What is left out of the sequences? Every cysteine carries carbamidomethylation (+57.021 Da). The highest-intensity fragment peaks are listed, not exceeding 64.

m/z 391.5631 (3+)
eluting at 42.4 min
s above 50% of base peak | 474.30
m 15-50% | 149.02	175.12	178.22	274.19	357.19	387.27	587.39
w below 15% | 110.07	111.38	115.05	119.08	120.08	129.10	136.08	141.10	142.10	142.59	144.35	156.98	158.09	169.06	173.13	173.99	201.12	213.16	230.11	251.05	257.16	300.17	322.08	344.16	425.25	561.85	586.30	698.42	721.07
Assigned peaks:
ion	m/z
y1 +R	175.12
y2 +V	274.19
y3 +L	387.27
y4 +S	474.30
y5 +I	587.39
b2 +NK(gg)	357.19
b4 +TQ	586.30
y1-NH3	158.09
y2-NH3	257.16
y6-NH3	698.42
internal IS-CO	173.13
internal IS	201.12
internal LV	213.16
internal TQ	230.11
Possible identities:
* NK(gg)TQISLVR [almost certain]
PTMs: a diglycine remnant of ubiquitin on K2; Precursor error: +0.1 ppm; Bond coverage: 6 of 8; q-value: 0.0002; Neutral mass: 1171.667 Da; Order taken from the database: N1-K2, T3-Q4

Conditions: Organism of origin: Homo sapiens. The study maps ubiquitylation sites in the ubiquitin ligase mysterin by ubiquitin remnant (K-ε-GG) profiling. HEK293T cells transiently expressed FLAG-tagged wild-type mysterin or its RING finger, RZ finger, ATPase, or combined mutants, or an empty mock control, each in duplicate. The sample: strain: HEK293T; material: cells; genotype: mysterin ATPase mutant (K2426A/K2775A) overexpression; extract: K-ε-GG ubiquitin remnant peptide enrichment. enzyme=trypsin. The peptide ions were fragmented by HCD; the mass spectrometer was Orbitrap Fusion Lumos.